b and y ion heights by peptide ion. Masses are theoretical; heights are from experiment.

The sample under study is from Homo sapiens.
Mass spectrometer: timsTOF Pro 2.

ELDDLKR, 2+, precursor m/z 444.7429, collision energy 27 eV
243.134=0.77 b2+, 303.214=0.67 y2+, 416.298=1.00 y3+, 531.325=0.58 y4+, 646.352=0.73 y5+
759.436=0.79 y6+

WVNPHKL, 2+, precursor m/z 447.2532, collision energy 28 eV
260.197=0.20 y2+, 286.155=0.10 b2+, 397.256=0.66 y3+, 400.198=0.25 b3+, 494.309=0.77 y4+
608.352=0.67 y5+, 634.310=0.22 b5+, 707.420=1.00 y6+, 762.405=0.18 b6+

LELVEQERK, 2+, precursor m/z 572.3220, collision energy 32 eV
243.134=1.00 b2+, 303.214=0.77 y2+, 356.218=0.70 b3+, 455.286=0.85 b4+, 560.315=0.26 y4+
689.358=0.33 y5+, 788.426=0.46 y6+, 841.430=0.29 b7+, 901.510=0.45 y7+, 1030.553=0.46 y8+

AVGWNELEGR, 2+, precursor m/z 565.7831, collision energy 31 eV
228.134=0.24 b3+, 361.183=0.23 y3+, 414.214=0.21 b4+, 474.267=0.51 y4+, 528.257=0.17 b5+
603.310=0.38 y5+, 657.299=0.15 b6+, 717.353=0.65 y6+, 770.383=0.18 b7+, 903.432=0.14 y7+
960.453=1.00 y8+

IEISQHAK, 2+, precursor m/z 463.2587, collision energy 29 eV
218.150=0.16 y2+, 243.134=0.26 b2+, 355.209=0.22 y3+, 356.218=0.17 b3+, 443.250=0.16 b4+
483.267=0.17 y4+, 570.299=0.53 y5+, 571.309=0.22 b5+, 683.383=1.00 y6+, 708.367=0.13 b6+
779.405=0.14 b7+, 812.426=0.67 y7+

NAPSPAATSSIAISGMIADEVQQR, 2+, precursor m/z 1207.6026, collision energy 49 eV
659.347=1.00 y5+, 774.374=0.99 y6+, 1068.532=0.86 b12+, 1146.557=0.88 y10+, 1233.589=0.73 y11+
1640.831=0.53 b18+

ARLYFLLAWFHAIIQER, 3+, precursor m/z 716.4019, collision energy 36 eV
658.388=0.30 y5+, 745.409=1.00 b12++, 764.445=0.21 b6+, 866.484=0.79 y7+, 948.567=0.25 b8+
1281.714=0.29 b10+

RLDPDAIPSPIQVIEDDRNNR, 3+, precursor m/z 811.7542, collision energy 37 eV
280.157=0.74 y4++, 385.219=0.60 b3+, 597.299=0.55 b5+, 701.888=0.81 b13++, 883.463=0.52 y15++
918.402=0.42 y7+, 918.982=0.51 y16++, 965.505=0.43 b9+, 976.495=0.50 y17++, 1025.022=1.00 y18++
1139.077=0.69 y20++, 1258.613=0.38 y10+

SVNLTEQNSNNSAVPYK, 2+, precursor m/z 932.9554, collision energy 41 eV
301.151=0.66 b3+, 407.229=0.98 y3+, 414.235=0.47 b4+, 506.297=0.41 y4+, 515.282=0.51 b5+
577.334=0.08 y5+, 644.325=0.51 b6+, 664.366=0.11 y6+, 772.384=0.32 b7+, 778.409=0.44 y7+
886.427=0.39 b8+, 892.452=0.44 y8+, 973.458=0.30 b9+, 979.484=0.52 y9+, 1087.501=0.57 b10+
1093.527=0.54 y10+, 1221.586=0.15 y11+, 1288.576=0.08 b12+, 1350.628=1.00 y12+, 1359.614=0.21 b13+
1451.676=0.21 y13+, 1458.682=0.26 b14+

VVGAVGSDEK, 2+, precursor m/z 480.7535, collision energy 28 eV
276.155=0.30 y2+, 327.203=0.21 b4+, 478.214=0.20 y4+, 535.236=0.47 y5+, 634.304=0.14 y6+
705.341=0.24 y7+, 762.363=1.00 y8+, 861.431=0.29 y9+

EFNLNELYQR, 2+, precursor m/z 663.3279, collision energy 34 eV
303.178=0.36 y2+, 391.161=0.27 b3+, 466.241=1.00 y3+, 579.325=0.19 y4+, 708.367=0.22 y5+
822.410=0.64 y6+, 935.495=0.35 y7+, 1049.537=0.35 y8+

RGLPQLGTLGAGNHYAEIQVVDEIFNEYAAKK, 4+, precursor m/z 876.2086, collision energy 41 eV
580.345=0.20 y5+, 665.409=0.56 b6+, 686.876=0.87 b14++, 823.431=0.70 y7+, 868.447=0.34 b17++
924.989=1.00 b18++, 989.019=0.23 b19++, 1065.541=0.76 y18++, 1083.583=0.25 y9+, 1327.653=0.80 y11+